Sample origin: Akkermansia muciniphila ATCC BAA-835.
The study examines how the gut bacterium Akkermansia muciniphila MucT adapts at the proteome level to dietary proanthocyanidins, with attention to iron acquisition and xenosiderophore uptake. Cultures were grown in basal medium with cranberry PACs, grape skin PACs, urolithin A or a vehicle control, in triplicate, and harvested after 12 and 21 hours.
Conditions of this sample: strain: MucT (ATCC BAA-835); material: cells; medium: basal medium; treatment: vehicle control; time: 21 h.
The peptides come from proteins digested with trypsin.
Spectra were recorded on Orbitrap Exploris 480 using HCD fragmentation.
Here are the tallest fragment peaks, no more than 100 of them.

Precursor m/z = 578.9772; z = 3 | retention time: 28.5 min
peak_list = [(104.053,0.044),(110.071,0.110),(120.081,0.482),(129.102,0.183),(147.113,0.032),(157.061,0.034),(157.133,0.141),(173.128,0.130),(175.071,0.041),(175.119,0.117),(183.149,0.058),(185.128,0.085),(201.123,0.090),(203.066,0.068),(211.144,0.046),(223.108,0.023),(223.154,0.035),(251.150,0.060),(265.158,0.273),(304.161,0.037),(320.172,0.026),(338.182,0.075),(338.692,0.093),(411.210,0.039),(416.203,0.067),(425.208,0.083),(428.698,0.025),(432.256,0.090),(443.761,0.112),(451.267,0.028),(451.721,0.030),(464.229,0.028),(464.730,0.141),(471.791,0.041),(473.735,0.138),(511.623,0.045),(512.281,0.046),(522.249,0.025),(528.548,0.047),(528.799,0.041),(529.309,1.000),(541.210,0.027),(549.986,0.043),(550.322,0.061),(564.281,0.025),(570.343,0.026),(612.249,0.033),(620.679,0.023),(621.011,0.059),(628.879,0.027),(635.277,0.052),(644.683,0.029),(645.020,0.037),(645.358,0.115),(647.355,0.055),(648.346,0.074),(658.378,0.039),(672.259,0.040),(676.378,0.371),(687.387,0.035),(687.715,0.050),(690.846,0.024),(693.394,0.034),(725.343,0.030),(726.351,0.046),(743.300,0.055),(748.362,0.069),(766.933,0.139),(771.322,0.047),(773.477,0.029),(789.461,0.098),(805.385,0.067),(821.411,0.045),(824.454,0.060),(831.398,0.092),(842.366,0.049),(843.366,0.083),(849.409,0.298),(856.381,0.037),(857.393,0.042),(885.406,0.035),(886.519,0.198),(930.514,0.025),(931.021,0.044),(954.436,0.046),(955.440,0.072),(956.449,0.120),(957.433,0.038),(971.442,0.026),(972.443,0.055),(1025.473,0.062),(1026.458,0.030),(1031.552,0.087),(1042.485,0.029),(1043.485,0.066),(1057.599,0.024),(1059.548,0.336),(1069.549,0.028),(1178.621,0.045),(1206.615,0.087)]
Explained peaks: 175.12 y1+ | 304.16 y2+ | 432.26 y3+ | 529.31 y4+ | 265.16 y4++ | 676.38 y5+ | 338.69 y5++ | 789.46 y6+ | 886.52 y7+ | 443.76 y7++ | 628.88 y10++ | 693.39 y11++ | 766.93 y12++ | 511.62 y12+++ | 824.45 y13++ | 203.07 b2+ | 635.28 b5+ | 748.36 b6+ | 849.41 b7+ | 425.21 b7++ | 473.74 b8++ | 1059.55 b9+ | 1206.62 b10+ | 512.28 y4-NH3+ | 831.40 b7-H2O+ | 416.20 b7-H2O++ | 464.73 b8-H2O++ | 175.07 a2+ | 821.41 a7+ | 1031.55 a9+ | 1178.62 a10+ | 183.15 internal PL-CO | 211.14 internal PL | 120.08 immonium F
Match: SDFERLTPLFPKER
Assignment confidence: 99%
Modified residues: none
Molecular formula: C79H123N21O23
Calculated monoisotopic mass: 1733.9101 Da
Share of listed intensity explained: 60%
Observed mass: 1733.910 Da
Order not fixed by the main ion series: none